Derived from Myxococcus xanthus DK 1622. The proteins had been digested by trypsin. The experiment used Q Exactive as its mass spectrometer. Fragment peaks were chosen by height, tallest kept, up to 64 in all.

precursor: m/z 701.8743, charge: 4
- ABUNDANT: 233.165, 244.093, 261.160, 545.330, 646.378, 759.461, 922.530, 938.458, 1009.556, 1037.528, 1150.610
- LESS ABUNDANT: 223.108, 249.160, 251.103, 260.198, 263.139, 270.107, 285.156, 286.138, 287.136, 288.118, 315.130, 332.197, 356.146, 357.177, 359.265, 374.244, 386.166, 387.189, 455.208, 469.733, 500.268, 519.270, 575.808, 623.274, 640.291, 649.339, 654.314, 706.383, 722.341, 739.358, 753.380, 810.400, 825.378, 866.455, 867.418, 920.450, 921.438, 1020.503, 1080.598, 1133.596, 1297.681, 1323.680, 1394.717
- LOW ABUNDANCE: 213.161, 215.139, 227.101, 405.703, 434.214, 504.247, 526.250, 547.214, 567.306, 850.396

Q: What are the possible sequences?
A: LGNPEEVAGAVLFLAGDAASYITGEVLK [firm]

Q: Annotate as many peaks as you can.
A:
ion	m/z
int VL	213.161
int IT	215.139
int SY-28	223.108
int PE	227.101
int LF-28	233.165
int AGD	244.093
int SY	251.103
y2	260.198
int LF	261.160
int TGE-18	270.107
b3	285.156
int GEV	286.138
int TGE	288.118
int AGDA	315.130
int FLA	332.197
int PEE	356.146
int EVAG	357.177
y3	359.265
int LFL	374.244
int TGEV	387.189
int PEEVA	526.250
y5	545.330
b6-17	623.274
b6	640.291
y6	646.378
b7-17	722.341
b7	739.358
y7	759.461
b8	810.400
b9-17	850.396
b9	867.418
b10-18	920.450
b10-17	921.438
y8	922.530
b10	938.458
y9	1009.556
b11-17	1020.503
b11	1037.528
y10	1080.598
b12	1150.610
b13	1297.681
y13	1323.680
y14	1394.717

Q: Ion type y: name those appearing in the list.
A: y2, y3, y5, y6, y7, y8, y9, y10, y13 and y14.